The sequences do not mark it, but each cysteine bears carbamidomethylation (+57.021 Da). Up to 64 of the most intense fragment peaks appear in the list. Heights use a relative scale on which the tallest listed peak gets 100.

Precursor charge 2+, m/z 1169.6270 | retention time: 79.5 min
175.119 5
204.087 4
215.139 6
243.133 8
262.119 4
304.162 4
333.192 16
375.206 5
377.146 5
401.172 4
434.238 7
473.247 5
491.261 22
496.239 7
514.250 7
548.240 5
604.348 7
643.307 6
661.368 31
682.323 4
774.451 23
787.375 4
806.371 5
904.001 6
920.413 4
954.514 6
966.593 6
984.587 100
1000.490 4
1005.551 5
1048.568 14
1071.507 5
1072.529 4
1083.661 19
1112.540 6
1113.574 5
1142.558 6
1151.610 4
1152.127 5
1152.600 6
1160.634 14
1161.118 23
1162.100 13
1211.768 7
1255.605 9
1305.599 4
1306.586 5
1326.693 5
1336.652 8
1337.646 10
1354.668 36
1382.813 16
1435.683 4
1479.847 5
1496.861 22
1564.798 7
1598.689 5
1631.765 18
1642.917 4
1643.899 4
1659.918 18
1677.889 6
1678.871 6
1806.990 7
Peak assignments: 333.192 -> y2, 434.238 -> y3, 491.261 -> y4, 604.348 -> y5, 661.368 -> y6, 774.451 -> y7, 984.587 -> y9, 1083.661 -> y10, 1211.768 -> y11, 1382.813 -> y13, 1496.861 -> y14, 1659.918 -> y15, 1806.990 -> y16, 904.001 -> y16^2+, 954.514 -> y17^2+, 1048.568 -> y19^2+, 243.133 -> b2, 1255.605 -> b11, 1354.668 -> b12, 1564.798 -> b14, 1677.889 -> b15, 473.247 -> y4-H2O, 1479.847 -> y14-NH3, 1642.917 -> y15-NH3, 514.250 -> b5-H2O, 1336.652 -> b12-H2O, 1337.646 -> b12-NH3, 215.139 -> a2, 1160.634 -> p-H2O^2+, 1161.118 -> p-NH3^2+
Peptide: IESTTFYNGNKVPILGLGTWK, 99%
Molecular formula: C109H168N26O31 | Calculated monoisotopic mass: 2337.2369 Da | Precursor error: +1.1 ppm | Share of listed intensity explained: 72% | Bonds covered: 15 of 20 | Protein match: NADP-dependent oxidoreductase domain-containing protein (A0A7M6W5M5) | Order not shown by the fragments: I1-E2, S3-T4, G9-N10, P13-I14, W20-K21

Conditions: Species sampled: Nasonia vitripennis. The proteins underwent trypsin digestion. Instrument for these spectra: Q Exactive HF.